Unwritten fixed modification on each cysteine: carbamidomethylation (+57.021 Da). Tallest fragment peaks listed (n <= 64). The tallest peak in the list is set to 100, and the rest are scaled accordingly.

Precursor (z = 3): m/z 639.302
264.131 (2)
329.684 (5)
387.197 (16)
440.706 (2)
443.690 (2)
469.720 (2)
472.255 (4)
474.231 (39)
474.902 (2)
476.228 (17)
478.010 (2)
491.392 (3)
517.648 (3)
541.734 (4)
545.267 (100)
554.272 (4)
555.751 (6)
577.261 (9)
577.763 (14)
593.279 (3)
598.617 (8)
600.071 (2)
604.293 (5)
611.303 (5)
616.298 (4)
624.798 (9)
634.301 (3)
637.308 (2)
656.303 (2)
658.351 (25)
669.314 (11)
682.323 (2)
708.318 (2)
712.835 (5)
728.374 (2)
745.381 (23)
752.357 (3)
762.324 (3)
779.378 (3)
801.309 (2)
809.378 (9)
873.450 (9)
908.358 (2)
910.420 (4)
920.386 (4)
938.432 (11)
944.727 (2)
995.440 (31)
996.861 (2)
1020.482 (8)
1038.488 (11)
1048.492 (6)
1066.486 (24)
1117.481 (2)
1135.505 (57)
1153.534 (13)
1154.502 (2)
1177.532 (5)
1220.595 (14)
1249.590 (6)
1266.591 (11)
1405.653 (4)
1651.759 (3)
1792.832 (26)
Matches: {"ASIDMPNQGEGASLASPDR": "90%"}
Mods: none; Elemental formula: C77H126N24O31S; Calculated monoisotopic mass: 1914.8742 Da; Cleavages seen: 6 of 18; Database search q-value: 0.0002; Species: Flavobacterium johnsoniae; Observed mass: 1914.884 Da; Order not fixed by the main ion series: A1-E10, G11-A12, P17-R19
Ion assignments:
- 387.197: y3
- 474.231: y4
- 545.267: y5
- 658.351: y6
- 329.684: y6++
- 745.381: y7
- 873.450: y9
- 264.131: y5-H2O++

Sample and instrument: Sample species: Flavobacterium johnsoniae. The sample was digested using trypsin. MS/MS acquired on timsTOF Pro.